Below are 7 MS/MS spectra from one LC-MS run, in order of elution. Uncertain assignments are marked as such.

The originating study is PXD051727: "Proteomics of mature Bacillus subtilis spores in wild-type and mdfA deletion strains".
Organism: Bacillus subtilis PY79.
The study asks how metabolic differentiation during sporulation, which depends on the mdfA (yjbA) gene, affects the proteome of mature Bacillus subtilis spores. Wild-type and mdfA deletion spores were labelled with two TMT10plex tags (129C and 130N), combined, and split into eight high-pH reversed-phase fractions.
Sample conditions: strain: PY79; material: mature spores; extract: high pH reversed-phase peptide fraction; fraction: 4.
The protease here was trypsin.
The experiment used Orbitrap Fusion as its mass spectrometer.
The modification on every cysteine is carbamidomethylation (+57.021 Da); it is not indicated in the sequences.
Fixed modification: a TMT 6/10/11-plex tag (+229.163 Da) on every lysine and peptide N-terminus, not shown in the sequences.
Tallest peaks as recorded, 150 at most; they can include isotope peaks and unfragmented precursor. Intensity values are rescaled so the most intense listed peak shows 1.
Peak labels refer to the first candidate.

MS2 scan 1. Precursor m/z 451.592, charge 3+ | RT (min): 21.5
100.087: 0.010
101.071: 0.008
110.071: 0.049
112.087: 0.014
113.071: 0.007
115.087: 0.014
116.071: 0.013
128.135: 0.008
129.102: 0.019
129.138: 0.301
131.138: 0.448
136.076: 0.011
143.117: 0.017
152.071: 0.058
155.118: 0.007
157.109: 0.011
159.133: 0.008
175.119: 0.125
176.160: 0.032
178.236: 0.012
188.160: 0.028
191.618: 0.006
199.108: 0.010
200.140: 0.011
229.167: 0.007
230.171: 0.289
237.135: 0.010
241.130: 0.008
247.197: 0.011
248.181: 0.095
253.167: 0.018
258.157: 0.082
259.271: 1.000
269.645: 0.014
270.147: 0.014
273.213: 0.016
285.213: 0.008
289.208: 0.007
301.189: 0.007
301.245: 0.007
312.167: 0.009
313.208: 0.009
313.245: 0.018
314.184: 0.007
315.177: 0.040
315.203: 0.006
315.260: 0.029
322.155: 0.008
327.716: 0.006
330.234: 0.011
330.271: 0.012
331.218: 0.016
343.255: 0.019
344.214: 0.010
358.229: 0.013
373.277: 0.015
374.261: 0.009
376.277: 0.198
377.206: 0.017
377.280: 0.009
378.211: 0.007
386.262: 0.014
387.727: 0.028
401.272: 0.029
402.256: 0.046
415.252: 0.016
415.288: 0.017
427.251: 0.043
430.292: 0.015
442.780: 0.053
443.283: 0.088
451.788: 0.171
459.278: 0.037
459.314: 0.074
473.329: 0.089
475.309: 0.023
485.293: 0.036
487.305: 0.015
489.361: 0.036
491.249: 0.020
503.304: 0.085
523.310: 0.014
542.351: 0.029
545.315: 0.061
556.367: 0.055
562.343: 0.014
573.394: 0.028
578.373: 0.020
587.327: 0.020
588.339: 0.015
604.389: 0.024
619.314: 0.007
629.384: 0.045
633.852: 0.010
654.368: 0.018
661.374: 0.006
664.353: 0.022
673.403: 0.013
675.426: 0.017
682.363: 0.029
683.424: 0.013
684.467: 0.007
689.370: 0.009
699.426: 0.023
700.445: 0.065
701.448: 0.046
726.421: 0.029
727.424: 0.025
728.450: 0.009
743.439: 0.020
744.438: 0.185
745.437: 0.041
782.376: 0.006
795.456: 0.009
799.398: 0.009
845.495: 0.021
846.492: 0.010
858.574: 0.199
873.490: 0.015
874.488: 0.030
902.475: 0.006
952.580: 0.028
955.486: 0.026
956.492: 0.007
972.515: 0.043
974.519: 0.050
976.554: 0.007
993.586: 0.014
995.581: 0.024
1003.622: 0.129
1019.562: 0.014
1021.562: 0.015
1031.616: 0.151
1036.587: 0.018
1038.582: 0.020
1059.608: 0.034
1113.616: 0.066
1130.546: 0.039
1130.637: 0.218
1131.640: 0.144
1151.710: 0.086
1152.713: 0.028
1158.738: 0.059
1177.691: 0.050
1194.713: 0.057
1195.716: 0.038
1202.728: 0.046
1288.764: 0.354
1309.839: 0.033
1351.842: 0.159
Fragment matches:
175.119 y1 +R
322.155 y2 +M(ox)
343.255 b1 +L
430.292 b2 +S
545.315 b3 +D
1031.616 b5 +KE
157.109 y1-18
258.157 y2-64
442.780 b4-18^2+
315.260 a1
1003.622 a5
112.087 imm(R-17)
230.171 tag ion
128.135 tag reporter
129.138 tag reporter
131.138 tag reporter
Call: LSDKEM(ox)R
Confidence: uncertain

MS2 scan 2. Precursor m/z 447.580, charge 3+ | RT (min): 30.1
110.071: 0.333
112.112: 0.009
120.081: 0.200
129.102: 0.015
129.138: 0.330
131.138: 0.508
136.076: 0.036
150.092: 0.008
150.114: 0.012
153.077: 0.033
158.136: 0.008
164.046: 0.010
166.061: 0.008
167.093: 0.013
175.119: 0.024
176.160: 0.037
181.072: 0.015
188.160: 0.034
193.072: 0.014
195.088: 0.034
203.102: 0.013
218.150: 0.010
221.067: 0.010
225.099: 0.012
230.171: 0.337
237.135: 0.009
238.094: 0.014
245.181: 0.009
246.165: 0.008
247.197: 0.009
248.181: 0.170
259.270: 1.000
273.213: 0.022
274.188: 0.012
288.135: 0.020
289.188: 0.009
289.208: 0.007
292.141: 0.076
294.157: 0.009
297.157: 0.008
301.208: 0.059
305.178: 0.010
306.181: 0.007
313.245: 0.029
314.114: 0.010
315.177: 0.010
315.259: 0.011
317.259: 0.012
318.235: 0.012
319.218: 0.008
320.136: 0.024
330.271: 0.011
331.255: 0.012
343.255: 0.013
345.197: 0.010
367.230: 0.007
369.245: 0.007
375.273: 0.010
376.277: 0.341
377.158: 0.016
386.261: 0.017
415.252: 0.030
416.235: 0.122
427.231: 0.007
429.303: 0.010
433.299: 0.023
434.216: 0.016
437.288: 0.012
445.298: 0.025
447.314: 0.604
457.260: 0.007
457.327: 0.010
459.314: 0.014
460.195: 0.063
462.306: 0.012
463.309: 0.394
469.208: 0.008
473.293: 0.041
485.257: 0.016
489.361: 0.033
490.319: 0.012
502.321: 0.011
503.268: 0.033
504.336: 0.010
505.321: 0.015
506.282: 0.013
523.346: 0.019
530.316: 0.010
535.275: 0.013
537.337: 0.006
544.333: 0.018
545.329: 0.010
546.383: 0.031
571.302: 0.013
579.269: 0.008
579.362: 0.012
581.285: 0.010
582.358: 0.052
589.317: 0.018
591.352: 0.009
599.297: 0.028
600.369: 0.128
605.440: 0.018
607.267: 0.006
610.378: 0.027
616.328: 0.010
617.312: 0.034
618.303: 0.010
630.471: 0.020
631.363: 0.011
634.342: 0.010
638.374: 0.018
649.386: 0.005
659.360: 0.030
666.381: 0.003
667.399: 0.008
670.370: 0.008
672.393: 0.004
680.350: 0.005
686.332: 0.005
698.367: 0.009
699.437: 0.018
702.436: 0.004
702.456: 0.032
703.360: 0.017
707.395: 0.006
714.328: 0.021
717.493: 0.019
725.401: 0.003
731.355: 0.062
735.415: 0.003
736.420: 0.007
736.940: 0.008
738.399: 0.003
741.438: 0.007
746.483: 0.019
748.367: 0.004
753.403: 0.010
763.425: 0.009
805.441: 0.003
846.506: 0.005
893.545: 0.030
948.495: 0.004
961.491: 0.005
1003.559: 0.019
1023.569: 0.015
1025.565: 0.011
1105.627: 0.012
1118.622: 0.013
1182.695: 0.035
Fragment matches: -
Call: unidentified

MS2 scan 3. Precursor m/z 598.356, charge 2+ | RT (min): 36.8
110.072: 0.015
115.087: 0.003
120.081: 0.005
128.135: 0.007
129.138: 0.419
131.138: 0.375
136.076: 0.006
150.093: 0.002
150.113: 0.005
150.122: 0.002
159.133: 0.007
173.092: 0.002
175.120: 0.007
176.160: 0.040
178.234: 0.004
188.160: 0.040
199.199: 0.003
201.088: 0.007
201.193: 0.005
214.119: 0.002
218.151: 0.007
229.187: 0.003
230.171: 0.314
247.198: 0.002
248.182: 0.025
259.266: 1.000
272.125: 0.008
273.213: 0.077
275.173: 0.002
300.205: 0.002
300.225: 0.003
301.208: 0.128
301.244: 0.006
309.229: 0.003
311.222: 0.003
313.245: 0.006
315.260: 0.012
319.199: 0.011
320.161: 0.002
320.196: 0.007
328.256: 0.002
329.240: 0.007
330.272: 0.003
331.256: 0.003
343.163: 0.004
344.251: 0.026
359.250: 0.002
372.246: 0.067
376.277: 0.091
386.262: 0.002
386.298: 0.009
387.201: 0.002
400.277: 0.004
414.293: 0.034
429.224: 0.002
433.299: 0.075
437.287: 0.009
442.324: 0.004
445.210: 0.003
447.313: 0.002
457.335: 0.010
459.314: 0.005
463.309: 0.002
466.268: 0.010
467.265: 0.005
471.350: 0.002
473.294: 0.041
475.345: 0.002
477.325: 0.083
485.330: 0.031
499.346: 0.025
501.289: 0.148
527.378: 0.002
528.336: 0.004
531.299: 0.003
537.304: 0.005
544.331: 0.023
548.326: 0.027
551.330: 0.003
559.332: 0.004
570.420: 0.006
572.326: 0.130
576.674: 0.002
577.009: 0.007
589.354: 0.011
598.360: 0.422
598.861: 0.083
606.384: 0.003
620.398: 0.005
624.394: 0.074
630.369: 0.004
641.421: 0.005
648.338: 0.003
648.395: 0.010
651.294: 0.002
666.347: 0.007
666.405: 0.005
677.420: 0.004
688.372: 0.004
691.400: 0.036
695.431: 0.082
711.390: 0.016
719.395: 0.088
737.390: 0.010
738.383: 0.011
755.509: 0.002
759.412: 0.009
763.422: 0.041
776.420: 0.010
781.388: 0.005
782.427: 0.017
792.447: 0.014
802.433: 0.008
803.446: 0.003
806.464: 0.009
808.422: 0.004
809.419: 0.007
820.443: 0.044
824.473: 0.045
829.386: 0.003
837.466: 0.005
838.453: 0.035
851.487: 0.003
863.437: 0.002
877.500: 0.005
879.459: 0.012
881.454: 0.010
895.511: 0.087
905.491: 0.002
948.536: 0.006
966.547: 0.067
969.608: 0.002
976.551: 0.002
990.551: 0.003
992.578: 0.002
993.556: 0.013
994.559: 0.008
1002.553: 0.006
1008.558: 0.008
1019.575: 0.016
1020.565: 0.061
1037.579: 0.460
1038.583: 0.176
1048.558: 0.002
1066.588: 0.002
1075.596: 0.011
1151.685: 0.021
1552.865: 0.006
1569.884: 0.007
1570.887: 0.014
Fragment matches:
376.277 y1 +K
477.325 y2 +T
624.394 y3 +F
695.431 y4 +A
824.473 y5 +E
895.511 y6 +A
301.208 b1 +A
372.246 b2 +A
501.289 b3 +E
572.326 b4 +A
719.395 b5 +F
820.443 b6 +T
359.250 y1-17
459.314 y2-18
606.384 y3-18
677.420 y4-18
806.464 y5-18
877.500 y6-18
802.433 b6-18
273.213 a1
344.251 a2
473.294 a3
544.331 a4
691.400 a5
792.447 a6
589.354 precursor-18^2+
598.360 precursor^2+
272.125 int. AEA
320.161 int. AFT
120.081 imm(F)
230.171 tag ion
128.135 tag reporter
129.138 tag reporter
131.138 tag reporter
598.861 precursor^2+ isotope
Call: AAEAFTK
Confidence: probable
Modified residues: only the fixed ones
Chemical formula: C49[13C]8H92N10[15N]2O15
Order taken from the database: none
Probably mixed in: ALAYDGK/2 at m/z 598.36, with b2 414.293, y2 433.299, b3 485.330, y3 548.326, b4 648.395, y4 711.390, b5 763.422, y5 782.427

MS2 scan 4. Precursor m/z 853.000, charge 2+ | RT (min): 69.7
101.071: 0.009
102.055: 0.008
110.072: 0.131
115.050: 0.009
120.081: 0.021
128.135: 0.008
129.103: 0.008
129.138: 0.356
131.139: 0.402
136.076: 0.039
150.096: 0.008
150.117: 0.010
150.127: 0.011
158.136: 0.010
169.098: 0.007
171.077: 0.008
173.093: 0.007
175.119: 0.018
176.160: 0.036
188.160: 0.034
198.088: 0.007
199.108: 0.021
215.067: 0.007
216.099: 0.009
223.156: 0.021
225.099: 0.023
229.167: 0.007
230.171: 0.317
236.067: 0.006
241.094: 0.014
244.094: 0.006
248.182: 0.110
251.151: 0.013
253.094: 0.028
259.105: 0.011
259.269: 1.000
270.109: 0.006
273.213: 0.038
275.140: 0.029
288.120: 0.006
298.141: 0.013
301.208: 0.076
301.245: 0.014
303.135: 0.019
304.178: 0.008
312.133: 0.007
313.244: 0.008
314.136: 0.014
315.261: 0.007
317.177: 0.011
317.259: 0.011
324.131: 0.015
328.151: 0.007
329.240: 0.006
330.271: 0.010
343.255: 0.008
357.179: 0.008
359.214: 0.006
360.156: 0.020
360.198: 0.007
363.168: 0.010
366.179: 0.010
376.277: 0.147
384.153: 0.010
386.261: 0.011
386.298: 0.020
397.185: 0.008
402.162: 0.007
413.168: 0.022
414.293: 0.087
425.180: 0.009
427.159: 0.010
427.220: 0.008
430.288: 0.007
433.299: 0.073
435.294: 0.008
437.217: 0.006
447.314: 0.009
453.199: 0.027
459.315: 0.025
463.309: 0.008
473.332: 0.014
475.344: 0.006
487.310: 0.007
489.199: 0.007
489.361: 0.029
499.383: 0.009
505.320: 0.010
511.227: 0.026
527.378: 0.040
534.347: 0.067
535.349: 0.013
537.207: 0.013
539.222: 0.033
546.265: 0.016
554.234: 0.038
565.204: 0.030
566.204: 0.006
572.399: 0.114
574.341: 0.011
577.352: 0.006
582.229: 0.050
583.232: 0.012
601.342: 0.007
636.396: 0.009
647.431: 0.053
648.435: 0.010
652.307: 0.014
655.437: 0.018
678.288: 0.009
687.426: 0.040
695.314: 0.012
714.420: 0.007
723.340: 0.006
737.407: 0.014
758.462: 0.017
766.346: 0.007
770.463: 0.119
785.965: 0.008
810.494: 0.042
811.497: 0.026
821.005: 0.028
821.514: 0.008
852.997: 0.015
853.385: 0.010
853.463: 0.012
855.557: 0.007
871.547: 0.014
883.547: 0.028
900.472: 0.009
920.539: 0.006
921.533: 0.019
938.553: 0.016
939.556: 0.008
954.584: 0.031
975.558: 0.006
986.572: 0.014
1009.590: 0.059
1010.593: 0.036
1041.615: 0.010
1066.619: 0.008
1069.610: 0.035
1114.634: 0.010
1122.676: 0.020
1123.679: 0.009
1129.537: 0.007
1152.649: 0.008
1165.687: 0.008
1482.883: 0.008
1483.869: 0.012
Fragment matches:
376.277 y1 +K
489.361 y2 +L
301.208 b1 +A
414.293 b2 +L
527.378 b3 +I
655.437 b4 +Q
770.463 b5 +D
883.547 b6 +I
273.213 a1
386.298 a2
499.383 a3
855.557 a6
101.071 imm(Q)
230.171 tag ion
128.135 tag reporter
129.138 tag reporter
131.139 tag reporter
Call: ALIQDISDMLK
Confidence: probable
Modified residues: only the fixed ones
Chemical formula: C70[13C]8H135N15[15N]2O22S
Order taken from the database: S7-M9

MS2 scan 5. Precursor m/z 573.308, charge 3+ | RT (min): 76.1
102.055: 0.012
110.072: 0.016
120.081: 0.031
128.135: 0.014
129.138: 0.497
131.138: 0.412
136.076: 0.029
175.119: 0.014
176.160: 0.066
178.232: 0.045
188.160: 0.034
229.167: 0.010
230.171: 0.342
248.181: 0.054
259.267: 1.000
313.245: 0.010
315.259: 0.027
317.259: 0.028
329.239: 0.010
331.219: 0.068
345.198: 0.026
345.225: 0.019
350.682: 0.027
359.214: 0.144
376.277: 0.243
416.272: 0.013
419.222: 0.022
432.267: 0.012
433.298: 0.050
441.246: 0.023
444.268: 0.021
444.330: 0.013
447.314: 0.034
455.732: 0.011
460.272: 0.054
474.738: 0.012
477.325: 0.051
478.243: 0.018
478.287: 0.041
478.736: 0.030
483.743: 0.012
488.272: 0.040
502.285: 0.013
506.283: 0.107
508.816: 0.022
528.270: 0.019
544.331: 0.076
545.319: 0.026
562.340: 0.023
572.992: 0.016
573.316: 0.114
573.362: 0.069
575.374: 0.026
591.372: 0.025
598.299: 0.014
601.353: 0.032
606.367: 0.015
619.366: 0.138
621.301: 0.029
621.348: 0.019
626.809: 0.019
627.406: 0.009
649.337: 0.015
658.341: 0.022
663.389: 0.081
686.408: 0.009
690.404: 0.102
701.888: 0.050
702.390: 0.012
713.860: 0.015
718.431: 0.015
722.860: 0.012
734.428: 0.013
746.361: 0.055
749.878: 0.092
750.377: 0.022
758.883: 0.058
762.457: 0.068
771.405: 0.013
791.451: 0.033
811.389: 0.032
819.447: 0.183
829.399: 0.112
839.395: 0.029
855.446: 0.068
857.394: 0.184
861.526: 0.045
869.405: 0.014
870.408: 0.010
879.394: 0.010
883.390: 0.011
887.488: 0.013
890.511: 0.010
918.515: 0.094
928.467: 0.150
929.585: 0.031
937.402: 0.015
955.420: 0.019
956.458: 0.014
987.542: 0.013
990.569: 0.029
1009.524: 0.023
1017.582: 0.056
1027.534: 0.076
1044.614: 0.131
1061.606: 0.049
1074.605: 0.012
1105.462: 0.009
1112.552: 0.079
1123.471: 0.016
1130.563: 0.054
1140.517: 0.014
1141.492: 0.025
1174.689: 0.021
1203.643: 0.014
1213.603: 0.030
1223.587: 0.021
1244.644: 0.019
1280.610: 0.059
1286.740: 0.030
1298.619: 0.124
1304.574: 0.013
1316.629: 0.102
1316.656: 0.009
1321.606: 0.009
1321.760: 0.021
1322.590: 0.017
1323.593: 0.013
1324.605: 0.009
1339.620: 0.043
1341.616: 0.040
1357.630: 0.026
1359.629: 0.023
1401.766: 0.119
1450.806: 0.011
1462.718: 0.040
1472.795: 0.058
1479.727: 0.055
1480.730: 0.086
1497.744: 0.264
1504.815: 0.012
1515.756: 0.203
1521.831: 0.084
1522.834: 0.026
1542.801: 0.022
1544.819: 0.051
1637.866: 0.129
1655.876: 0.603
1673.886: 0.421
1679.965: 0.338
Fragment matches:
376.277 y1 +K
433.298 y2 +G
562.340 y3 +E
762.457 y5 +SL
359.214 b1 +E
956.458 b6
416.272 y2-17
544.331 y3-18
545.319 y3-17
331.219 a1
928.467 a6
102.055 imm(E)
120.081 imm(F)
230.171 tag ion
128.135 tag reporter
129.138 tag reporter
131.138 tag reporter
Call: EDFSTFSLEGK
Confidence: favoured

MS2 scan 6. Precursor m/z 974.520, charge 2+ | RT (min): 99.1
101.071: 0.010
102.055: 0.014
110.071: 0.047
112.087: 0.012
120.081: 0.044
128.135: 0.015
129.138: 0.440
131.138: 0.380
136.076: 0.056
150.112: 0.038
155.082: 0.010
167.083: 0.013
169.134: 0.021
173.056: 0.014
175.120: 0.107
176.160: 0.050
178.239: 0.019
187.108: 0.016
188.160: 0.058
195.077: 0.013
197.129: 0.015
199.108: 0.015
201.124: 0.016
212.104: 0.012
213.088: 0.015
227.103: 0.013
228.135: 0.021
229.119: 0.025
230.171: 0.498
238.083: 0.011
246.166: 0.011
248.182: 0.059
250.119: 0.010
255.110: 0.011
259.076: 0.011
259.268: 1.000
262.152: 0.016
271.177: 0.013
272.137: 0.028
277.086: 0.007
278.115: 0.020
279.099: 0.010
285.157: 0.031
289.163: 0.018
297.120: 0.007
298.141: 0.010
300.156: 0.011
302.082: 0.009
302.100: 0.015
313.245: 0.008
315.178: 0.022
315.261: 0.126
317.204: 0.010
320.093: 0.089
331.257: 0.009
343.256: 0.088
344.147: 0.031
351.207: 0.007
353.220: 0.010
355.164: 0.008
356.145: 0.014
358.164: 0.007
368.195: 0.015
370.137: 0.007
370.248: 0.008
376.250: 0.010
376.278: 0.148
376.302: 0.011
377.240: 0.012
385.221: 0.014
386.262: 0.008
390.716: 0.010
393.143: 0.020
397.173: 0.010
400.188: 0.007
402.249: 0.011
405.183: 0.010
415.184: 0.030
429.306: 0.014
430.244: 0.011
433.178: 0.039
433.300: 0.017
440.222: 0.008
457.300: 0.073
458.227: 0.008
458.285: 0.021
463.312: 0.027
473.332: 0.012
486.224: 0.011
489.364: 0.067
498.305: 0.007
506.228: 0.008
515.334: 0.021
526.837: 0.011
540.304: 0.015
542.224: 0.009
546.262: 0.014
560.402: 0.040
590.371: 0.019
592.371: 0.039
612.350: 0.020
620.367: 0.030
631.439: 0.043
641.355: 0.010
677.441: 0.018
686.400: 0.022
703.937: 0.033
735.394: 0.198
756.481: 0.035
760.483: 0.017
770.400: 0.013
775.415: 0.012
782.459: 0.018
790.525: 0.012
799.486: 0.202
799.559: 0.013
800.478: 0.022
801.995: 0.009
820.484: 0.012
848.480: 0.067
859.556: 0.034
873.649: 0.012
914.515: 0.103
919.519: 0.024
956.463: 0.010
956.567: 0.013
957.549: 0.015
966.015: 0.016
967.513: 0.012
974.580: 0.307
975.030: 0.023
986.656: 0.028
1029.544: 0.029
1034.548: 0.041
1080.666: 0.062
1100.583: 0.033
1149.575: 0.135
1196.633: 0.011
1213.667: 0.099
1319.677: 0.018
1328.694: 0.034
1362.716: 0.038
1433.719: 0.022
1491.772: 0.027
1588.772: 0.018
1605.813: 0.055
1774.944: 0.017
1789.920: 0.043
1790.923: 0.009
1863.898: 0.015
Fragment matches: -
Call: no peptide assigned

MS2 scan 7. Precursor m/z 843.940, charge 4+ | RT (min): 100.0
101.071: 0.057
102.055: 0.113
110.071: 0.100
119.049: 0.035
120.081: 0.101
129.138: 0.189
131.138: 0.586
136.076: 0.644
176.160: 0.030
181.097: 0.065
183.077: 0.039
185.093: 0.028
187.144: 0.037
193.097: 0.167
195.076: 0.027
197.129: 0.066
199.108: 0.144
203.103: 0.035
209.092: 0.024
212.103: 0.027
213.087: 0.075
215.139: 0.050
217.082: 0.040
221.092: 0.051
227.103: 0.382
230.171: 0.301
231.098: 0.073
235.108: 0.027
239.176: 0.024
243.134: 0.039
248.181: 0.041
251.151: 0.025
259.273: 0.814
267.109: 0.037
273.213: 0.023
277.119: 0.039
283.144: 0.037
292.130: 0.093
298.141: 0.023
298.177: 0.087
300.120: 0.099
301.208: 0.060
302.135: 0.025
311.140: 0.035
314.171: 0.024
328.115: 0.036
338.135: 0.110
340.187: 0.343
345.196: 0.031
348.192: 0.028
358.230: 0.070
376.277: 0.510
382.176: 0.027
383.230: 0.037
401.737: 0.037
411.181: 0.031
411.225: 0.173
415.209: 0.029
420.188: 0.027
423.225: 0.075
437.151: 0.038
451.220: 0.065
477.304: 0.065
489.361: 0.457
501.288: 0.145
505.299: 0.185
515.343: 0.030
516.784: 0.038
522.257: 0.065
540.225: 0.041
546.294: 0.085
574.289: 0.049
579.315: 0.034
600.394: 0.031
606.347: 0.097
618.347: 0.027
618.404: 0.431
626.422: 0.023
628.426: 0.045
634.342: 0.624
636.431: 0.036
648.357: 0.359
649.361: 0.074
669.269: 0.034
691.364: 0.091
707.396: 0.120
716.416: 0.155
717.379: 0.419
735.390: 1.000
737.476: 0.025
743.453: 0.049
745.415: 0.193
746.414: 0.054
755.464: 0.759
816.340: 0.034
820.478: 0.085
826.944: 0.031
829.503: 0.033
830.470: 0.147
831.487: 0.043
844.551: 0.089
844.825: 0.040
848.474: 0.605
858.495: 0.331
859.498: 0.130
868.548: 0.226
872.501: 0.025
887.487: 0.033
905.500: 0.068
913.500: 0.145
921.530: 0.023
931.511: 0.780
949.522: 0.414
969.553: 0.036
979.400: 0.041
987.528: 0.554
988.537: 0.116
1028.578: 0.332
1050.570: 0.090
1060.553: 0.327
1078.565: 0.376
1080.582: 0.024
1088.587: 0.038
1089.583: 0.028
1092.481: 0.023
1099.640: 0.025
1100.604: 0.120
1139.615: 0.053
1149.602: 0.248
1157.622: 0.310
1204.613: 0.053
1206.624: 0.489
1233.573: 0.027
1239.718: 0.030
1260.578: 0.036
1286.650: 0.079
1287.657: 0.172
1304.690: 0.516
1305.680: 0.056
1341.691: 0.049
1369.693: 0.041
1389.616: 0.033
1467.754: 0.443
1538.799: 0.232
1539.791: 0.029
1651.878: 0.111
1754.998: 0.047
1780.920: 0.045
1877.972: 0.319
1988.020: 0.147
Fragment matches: -
Call: none found